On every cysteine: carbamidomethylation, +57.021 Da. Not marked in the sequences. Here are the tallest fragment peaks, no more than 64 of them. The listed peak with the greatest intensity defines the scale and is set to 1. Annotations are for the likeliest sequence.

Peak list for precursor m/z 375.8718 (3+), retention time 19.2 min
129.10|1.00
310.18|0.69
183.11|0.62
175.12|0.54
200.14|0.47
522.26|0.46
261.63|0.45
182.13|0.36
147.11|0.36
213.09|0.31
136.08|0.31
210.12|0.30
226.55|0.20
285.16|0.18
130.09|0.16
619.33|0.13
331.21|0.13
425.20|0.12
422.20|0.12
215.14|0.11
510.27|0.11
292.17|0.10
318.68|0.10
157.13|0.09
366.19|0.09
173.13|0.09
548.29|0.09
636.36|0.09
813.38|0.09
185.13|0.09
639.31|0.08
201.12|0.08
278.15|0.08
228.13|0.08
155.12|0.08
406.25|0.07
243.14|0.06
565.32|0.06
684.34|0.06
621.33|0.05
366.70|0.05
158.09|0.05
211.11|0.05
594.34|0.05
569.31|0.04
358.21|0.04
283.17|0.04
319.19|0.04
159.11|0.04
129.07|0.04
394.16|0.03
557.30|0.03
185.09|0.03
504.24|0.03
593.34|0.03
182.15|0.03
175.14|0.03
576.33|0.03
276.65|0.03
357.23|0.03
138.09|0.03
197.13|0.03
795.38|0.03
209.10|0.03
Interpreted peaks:
- 147.11: y1
- 278.15: y2
- 406.25: y3
- 569.31: y4
- 285.16: y4^2
- 684.34: y5
- 813.38: y6
- 200.14: b2
- 557.30: b5
- 129.10: y1-H2O
- 130.09: y1-NH3
- 276.65: y4-NH3^2
- 795.38: y6-H2O
- 182.13: b2-H2O
- 183.11: b2-NH3
- 136.08: immonium Y
Proposed peptides:
1) AKLEDYKMK - 99%
Mods: none
Theoretical neutral mass: 1124.5900 Da
Error: +3.2 ppm
Explained intensity: 41%
Bonds covered: 7 of 8
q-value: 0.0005
Measured neutral mass: 1124.594 Da
Order not shown by the fragments: A1-K2

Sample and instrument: Source organism: Fervidobacterium pennivorans DSM 9078. Experimental condition: strain: DSM 9078; genome: CP003260. Proteins were subjected to digestion with trypsin. MS used: Orbitrap Exploris 480.